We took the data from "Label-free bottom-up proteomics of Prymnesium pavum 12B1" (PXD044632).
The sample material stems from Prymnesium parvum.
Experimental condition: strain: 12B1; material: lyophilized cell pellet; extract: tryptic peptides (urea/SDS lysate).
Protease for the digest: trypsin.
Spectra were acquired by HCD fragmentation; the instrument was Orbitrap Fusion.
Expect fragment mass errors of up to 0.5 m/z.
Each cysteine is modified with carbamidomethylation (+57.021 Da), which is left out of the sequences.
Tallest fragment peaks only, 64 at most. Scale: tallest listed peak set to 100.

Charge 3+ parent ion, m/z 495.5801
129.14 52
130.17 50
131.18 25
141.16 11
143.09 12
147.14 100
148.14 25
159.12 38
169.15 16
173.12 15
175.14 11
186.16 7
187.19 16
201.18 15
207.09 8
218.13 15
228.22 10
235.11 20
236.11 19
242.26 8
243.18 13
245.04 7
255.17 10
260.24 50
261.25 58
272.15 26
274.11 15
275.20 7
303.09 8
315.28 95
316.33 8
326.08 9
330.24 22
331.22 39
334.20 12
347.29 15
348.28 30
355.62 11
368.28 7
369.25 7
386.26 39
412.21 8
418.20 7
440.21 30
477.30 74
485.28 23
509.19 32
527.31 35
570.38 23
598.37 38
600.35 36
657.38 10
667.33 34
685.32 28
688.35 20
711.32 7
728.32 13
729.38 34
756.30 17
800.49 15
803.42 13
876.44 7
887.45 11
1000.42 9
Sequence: RDPASASAEDVAPAK
Confidence in the match: very strong
Chemical formula: C61H101N19O24 | Calculated monoisotopic mass: 1483.7267 Da | Cleavages seen: 12 of 14 | Protein's organism: Prymnesium parvum | Precursor neutral mass: 1483.718 Da | Residues whose order the peaks leave open: R1-D2, P3-A4
Fragment annotation: 129.14 (a1 or y1-H2O), 147.14 (y1), 201.18 (y2-NH3), 218.13 (y2), 243.18 (y5 2+), 255.17 (b2-NH3), 272.15 (b2), 315.28 (y3), 334.20 (b7-H2O 2+), 368.28 (y4-H2O), 386.26 (y4), 412.21 (a4), 440.21 (b4), 485.28 (y5), 527.31 (b5), 598.37 (b6), 600.35 (y6), 667.33 (b7-H2O), 685.32 (b7), 711.32 (y7-H2O), 729.38 (y7), 756.30 (b8), 800.49 (y8), 887.45 (y9), 1000.42 (b10)